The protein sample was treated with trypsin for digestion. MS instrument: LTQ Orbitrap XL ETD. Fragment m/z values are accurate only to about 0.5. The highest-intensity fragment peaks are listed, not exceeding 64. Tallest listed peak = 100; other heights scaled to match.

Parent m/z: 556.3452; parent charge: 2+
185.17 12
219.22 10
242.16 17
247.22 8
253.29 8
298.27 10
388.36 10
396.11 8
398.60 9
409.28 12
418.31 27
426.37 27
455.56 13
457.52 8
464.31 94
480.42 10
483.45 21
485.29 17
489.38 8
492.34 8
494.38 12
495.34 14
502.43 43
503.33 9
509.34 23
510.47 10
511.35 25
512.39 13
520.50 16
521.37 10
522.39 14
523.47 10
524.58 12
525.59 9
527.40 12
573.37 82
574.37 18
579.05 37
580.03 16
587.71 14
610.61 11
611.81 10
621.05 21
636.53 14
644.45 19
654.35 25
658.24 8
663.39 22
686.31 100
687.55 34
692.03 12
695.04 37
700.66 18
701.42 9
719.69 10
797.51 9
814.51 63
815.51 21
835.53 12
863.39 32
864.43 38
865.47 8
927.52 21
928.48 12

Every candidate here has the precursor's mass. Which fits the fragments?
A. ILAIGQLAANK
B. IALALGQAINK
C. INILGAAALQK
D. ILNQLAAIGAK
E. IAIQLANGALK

E.

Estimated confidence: confident, 99%
Fragment assignments:
y_4+	388.36
y_5+	502.43
y_6+	573.37
y_7+	686.31
y_8+	814.51
y_9+	927.52
y_9++	464.31
b_2+	185.17
b_3+	298.27
b_4+	426.37
b_6+	610.61
y_2-H2O+	242.16
y_8-NH3+	797.51
b_4-NH3+	409.28
b_5-NH3+	522.39
b_9-NH3+	835.53
y_5+ isotope	503.33
y_6+ isotope	574.37
y_8+ isotope	815.51
y_9+ isotope	928.48